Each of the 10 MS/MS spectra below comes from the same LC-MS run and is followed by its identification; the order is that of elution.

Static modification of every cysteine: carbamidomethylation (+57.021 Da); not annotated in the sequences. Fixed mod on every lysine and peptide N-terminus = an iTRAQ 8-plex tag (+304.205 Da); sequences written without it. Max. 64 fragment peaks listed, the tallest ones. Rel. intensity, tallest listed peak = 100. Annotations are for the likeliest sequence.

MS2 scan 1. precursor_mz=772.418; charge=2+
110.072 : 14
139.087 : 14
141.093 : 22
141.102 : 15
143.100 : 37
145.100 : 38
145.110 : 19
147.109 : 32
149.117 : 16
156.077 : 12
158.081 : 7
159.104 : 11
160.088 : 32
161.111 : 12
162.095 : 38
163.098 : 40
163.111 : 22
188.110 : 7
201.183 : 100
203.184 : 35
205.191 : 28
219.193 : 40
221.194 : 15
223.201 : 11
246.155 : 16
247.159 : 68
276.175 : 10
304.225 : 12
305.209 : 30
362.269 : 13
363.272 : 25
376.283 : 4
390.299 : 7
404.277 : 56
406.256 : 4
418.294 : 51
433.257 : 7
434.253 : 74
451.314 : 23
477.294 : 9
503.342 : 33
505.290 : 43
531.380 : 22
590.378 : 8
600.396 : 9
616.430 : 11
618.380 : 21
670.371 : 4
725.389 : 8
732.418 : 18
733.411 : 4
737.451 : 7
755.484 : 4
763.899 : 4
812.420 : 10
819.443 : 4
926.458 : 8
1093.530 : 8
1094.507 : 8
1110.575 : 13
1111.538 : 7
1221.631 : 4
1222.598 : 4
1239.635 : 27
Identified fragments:
305.209 → intact tag
406.256 → a1
434.253 → b1
451.314 → y1
477.294 → a2
505.290 → b2
590.378 → a3
618.380 → b3
725.389 → y3
732.418 → b4
763.899 → parent-NH3^2+
812.420 → y4
819.443 → b5
926.458 → y5
1093.530 → b7
1110.575 → y7
Shortlist: {"EALNSCNK": 0.99}
Taxon: Homo sapiens

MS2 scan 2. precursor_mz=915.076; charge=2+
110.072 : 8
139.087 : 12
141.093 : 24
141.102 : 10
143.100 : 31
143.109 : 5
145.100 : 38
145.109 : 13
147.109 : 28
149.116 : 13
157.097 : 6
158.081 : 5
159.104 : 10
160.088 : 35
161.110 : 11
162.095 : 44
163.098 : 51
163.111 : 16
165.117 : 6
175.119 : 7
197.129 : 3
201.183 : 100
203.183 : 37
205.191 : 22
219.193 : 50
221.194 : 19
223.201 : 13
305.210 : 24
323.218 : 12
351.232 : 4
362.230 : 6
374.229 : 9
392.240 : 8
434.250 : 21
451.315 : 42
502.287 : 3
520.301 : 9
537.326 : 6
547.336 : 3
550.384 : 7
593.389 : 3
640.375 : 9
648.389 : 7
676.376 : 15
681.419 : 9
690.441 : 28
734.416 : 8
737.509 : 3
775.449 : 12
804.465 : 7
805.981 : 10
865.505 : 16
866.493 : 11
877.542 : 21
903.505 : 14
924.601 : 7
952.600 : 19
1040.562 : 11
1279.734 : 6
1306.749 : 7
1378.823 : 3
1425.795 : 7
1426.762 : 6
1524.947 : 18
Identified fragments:
305.210 → intact tag
392.240 → b1
451.315 → y1
502.287 → b2-H2O
520.301 → b2
550.384 → y2
640.375 → b6^2+
681.419 → y3
877.542 → y5
924.601 → a3
952.600 → b3
1378.823 → b7
Shortlist: {"SQKPVMVK": 0.90}
Taxon: Homo sapiens

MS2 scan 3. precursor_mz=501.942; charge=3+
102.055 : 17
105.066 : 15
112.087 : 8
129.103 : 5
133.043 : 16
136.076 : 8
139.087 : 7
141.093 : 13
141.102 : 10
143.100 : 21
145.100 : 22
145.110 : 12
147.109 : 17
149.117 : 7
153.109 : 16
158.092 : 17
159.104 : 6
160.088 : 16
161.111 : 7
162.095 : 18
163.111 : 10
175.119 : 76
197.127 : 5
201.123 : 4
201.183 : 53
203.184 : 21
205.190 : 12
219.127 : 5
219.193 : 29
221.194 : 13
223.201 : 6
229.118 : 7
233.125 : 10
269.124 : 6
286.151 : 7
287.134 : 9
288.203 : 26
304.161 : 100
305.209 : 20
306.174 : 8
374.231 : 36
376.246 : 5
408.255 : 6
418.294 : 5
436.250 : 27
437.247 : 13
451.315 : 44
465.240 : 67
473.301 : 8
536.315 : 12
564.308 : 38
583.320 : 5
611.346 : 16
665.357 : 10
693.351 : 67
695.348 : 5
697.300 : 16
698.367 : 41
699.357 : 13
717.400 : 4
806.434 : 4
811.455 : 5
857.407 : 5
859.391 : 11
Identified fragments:
102.055 → imm. E
133.043 → imm. C(cam)
305.209 → intact tag
306.174 → y2^2+
437.247 → a1
451.315 → y1
465.240 → b1
536.315 → a2
564.308 → b2
611.346 → y2
665.357 → a3
693.351 → b3
806.434 → b4
811.455 → y4
Shortlist: {"CVEISCK": 0.99}
Taxon: Homo sapiens

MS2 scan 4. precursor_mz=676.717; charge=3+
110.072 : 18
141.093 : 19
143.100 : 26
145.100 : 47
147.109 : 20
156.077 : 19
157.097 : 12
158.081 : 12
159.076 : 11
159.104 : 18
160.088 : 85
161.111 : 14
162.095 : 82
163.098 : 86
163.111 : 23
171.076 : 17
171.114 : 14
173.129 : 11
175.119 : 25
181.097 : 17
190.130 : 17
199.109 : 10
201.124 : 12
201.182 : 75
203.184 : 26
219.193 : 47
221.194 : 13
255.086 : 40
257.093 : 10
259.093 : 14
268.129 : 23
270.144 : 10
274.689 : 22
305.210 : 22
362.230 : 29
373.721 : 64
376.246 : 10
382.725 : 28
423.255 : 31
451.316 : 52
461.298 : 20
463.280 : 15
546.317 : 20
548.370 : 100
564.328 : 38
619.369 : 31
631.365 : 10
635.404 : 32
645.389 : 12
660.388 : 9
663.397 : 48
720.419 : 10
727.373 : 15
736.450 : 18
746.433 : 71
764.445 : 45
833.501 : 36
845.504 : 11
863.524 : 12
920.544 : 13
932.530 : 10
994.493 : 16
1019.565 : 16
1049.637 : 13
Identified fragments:
274.689 → y2^2+
305.210 → intact tag
362.230 → b1
451.316 → y1
463.280 → b2
546.317 → b3-H2O
548.370 → y2
564.328 → b3
635.404 → y3
645.389 → b4-H2O
663.397 → b4
736.450 → y4
746.433 → b5-H2O
764.445 → b5
833.501 → y5
845.504 → b6-H2O
932.530 → b7-H2O
1019.565 → b8-H2O
Shortlist: {"GTTVTVSSASPTSPK": 0.99}
Taxon: Homo sapiens

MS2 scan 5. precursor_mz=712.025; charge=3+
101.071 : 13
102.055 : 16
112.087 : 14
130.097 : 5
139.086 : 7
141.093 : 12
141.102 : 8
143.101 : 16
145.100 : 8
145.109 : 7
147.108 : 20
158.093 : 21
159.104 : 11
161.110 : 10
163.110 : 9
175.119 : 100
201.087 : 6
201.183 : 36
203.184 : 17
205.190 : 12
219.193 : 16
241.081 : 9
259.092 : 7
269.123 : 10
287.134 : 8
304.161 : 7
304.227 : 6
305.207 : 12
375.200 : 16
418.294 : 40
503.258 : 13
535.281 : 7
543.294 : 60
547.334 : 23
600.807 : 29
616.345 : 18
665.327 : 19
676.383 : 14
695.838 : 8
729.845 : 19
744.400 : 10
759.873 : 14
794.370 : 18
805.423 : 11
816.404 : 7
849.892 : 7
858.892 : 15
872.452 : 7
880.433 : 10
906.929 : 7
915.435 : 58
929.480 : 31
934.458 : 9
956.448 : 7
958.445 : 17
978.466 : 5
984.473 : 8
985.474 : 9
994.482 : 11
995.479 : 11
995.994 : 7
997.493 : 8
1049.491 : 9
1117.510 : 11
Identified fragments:
101.071 → imm. Q
102.055 → imm. E
112.087 → imm. R-NH3
158.093 → y1-NH3
175.119 → y1
201.087 → internal AE
241.081 → internal EE-H2O
259.092 → internal EE
287.134 → y2-NH3
304.161 → y2
375.200 → y3
418.294 → b1
503.258 → y4
543.294 → y9^2+
547.334 → b2
600.807 → y10^2+
616.345 → y5
665.327 → y11^2+
676.383 → b3
695.838 → b9^2+
729.845 → y12^2+
744.400 → y6
759.873 → b10^2+
794.370 → y13^2+
805.423 → b4
816.404 → b11^2+
849.892 → y14-H2O^2+
858.892 → y14^2+
872.452 → y7
880.433 → b12^2+
929.480 → y8
934.458 → b5
1049.491 → b6
Shortlist: {"LEEEEDRGQQLQAER": 0.99}
Taxon: Homo sapiens

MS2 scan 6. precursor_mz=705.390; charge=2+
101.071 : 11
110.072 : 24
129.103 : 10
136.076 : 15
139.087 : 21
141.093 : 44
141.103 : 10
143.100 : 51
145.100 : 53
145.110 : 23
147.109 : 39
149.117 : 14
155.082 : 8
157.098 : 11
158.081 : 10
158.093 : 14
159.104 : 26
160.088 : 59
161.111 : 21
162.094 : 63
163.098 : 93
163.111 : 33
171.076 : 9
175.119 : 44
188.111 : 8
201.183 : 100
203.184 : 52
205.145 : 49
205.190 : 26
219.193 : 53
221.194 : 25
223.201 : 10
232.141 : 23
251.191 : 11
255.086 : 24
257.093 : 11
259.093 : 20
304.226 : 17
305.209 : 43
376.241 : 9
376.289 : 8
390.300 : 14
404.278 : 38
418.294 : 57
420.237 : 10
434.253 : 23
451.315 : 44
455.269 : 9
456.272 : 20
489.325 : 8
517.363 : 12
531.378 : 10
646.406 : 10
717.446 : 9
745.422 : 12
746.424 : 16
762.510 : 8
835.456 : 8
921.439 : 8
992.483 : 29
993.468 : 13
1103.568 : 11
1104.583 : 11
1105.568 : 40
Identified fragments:
101.071 → imm. Q
158.093 → y1-NH3
175.119 → y1
232.141 → y2
305.209 → intact tag
390.300 → a1
418.294 → b1
489.325 → b2
835.456 → b5
921.439 → y8
992.483 → y9
Shortlist: {"IASQMITEGR": 0.90}
Taxon: Homo sapiens

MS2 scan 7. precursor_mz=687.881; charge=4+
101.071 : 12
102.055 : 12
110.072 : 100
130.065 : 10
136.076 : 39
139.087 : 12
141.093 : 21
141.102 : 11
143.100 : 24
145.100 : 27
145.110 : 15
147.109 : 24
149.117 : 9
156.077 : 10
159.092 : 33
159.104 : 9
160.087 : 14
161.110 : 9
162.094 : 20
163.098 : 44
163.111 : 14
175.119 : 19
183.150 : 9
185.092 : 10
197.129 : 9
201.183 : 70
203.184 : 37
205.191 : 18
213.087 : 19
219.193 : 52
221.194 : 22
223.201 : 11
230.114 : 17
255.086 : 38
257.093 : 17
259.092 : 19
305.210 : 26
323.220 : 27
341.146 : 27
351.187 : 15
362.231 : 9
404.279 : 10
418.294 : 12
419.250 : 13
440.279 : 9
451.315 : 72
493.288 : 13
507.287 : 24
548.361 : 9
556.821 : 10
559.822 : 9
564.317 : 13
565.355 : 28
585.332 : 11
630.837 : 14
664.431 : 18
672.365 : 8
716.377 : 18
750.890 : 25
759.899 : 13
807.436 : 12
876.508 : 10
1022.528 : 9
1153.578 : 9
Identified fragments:
101.071 → imm. Q
110.072 → imm. H
305.210 → intact tag
341.146 → internal PDQ
419.250 → b1
451.315 → y1
507.287 → b7^2+
556.821 → b8^2+
565.355 → y2
585.332 → b9^2+
664.431 → y3
716.377 → b11^2+
750.890 → b12-H2O^2+
759.899 → b12^2+
807.436 → b13-H2O^2+
876.508 → b6
Shortlist: {"NLSLSGHVGFDSLPDQLVNK": 0.99}
Taxon: Homo sapiens

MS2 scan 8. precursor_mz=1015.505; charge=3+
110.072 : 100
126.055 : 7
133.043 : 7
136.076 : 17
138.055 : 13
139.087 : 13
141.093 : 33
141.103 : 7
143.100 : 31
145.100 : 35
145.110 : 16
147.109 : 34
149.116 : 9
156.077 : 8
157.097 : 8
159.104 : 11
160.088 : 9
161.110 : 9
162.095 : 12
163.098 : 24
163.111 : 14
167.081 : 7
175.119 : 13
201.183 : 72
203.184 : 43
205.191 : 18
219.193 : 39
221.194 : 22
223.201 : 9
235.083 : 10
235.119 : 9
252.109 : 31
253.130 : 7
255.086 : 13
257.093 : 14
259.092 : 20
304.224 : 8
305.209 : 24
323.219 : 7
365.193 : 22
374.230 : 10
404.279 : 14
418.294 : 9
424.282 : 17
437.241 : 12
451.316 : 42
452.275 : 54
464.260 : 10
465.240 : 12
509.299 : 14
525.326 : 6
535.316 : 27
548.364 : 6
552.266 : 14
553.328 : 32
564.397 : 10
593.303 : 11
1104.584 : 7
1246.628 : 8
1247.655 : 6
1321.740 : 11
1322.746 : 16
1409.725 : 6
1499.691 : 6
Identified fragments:
110.072 → imm. H
133.043 → imm. C(cam)
136.076 → imm. Y
305.209 → intact tag
424.282 → a1
451.316 → y1
452.275 → b1
525.326 → a2
535.316 → b2-H2O
552.266 → internal PPLED
553.328 → b2
564.397 → y2
1104.584 → b7
1409.725 → y9
Shortlist: {"FTPPLEDSCFHYGFNSNYLK": 0.90}
Taxon: Homo sapiens

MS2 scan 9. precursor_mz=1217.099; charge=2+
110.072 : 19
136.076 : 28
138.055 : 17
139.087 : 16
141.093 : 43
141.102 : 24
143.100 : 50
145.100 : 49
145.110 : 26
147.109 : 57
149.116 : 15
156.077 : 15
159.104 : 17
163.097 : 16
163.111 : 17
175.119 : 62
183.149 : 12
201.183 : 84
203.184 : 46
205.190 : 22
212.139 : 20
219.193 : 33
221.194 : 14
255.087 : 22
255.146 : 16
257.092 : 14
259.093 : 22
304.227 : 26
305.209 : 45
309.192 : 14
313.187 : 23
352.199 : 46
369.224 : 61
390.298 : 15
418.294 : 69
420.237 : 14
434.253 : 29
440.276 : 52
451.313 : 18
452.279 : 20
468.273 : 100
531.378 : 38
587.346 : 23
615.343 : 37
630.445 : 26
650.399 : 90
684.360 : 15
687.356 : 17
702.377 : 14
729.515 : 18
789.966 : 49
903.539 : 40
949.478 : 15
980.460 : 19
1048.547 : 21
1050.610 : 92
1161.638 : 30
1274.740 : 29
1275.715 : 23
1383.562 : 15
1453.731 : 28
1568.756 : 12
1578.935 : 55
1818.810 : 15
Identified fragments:
136.076 → imm. Y
175.119 → y1
255.146 → y2-NH3
352.199 → y3-NH3
369.224 → y3
440.276 → a1
452.279 → y9^2+
468.273 → b1
587.346 → a2
615.343 → b2
650.399 → y6
684.360 → b3-H2O
702.377 → b3
903.539 → y9
980.460 → b5
1050.610 → y10
1453.731 → y14
1568.756 → y15
Shortlist: {"YFSYDCGADFPGVPLAPPR": 0.99}
Taxon: Homo sapiens

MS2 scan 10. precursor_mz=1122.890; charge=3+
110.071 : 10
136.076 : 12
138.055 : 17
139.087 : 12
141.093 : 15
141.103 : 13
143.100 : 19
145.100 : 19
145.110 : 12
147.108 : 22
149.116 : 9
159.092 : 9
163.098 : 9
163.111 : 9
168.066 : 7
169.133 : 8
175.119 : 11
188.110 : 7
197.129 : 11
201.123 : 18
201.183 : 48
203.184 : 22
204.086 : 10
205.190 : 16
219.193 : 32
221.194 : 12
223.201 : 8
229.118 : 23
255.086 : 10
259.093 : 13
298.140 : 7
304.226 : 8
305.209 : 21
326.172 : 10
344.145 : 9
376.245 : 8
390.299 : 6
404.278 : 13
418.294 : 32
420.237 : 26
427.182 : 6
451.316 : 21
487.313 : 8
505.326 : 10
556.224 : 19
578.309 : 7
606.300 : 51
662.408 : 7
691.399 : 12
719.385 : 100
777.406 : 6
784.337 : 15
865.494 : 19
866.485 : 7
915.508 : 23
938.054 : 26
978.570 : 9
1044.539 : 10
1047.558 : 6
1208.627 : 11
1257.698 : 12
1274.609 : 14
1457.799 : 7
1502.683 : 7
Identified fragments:
305.209 → intact tag
326.172 → internal PVE
344.145 → internal VED
420.237 → b1
556.224 → internal PVEDD
578.309 → a3
606.300 → b3
719.385 → b4
865.494 → y5
915.508 → b6
978.570 → y6
1044.539 → b7
1208.627 → y8
1274.609 → b9
Shortlist: {"DGELPVEDDIDLSDVELDDLGKDEL": 0.90}
Taxon: Homo sapiens

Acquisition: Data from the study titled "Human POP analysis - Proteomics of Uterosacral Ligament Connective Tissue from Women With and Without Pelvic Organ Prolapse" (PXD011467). The analysed material came from Homo sapiens. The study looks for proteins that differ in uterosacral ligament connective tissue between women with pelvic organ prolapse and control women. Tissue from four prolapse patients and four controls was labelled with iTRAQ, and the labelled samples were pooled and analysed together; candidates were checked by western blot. Sample details: material: uterosacral ligament connective tissue. The protease here was trypsin. Acquisition instrument: Q Exactive.